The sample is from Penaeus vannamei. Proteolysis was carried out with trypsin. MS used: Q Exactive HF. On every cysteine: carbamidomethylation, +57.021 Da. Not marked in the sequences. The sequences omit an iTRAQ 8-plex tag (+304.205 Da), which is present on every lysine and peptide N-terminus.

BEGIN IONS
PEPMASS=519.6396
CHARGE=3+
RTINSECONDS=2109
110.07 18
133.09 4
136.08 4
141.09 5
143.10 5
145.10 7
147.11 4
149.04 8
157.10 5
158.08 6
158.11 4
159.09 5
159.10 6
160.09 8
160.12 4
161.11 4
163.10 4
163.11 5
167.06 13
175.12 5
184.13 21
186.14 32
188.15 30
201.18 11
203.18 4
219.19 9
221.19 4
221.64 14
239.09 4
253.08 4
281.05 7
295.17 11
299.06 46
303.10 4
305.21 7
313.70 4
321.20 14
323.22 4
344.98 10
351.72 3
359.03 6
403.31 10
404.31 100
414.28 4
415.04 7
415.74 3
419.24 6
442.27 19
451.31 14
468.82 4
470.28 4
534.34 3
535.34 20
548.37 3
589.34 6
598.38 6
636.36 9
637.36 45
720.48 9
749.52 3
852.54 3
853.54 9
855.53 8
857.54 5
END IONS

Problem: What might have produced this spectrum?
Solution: HFIQEFK
Probability: 0.95

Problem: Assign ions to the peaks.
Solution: immonium H (110.07), b(1)++ (221.64), b(2)++ (295.17), whole tag (305.21), b(3)++ (351.72), a(1) (414.28), b(4)++ (415.74), y(4)-H2O++ (419.24), b(1) (442.27), y(1) (451.31), b(2) (589.34), y(2) (598.38)

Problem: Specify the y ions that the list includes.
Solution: y1 and y2.

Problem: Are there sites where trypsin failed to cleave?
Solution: None.

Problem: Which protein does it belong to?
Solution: Heat shock 70 kDa protein cognate 4 (C7M84_020402, A0A423SC79), residues 262 to 268 (not unique: other genes encoding it, 1).